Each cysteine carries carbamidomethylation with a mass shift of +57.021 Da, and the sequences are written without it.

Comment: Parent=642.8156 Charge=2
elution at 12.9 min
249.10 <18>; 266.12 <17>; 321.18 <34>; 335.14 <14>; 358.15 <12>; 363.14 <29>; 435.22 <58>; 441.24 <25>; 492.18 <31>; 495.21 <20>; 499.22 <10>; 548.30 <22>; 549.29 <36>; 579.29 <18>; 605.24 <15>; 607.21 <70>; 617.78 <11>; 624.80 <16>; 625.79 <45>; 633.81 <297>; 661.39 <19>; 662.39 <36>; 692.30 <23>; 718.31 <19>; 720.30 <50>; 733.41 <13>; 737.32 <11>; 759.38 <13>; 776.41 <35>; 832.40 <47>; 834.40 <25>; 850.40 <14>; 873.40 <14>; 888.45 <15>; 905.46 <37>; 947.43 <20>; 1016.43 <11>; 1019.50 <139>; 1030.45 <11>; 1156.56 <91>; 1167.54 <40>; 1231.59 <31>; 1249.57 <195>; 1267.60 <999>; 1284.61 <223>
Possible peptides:
- QHNQ(+0.98)DLINSSK, highly likely
- QHN(+0.98)QDLINSSK, less likely
The site of the modification is ambiguous.
Modifications: deamidation on Q4
Monoisotopic mass: 1283.6106 Da
Mass error: +4.7 ppm
Share of listed intensity explained: 44%
Bonds covered: 8 of 10
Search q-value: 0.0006
Order not fixed by the main ion series: S9-K11
Matched peaks (best match): precursor-H2O 2+ (633.81), precursor (1284.61), y9 (1019.50), y10 (1156.56), b5-NH3 (607.21), y4 (435.22), b6-NH3 (720.30), b7-H2O (832.40), y8 (905.46), y7 (776.41), y3 (321.18), b4-NH3 (492.18), b3-NH3 (363.14), y5 (548.30), b8-NH3 (947.43), y6 (661.39), b2-NH3 (249.10), b2 (266.12), b7 (850.40), y7-NH3 (759.38), b6 (737.32)

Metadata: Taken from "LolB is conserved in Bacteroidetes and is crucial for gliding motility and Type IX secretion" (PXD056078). The sample material stems from Flavobacterium johnsoniae. The proteins were cleaved with trypsin. The mass spectrometer used for acquisition was timsTOF Pro.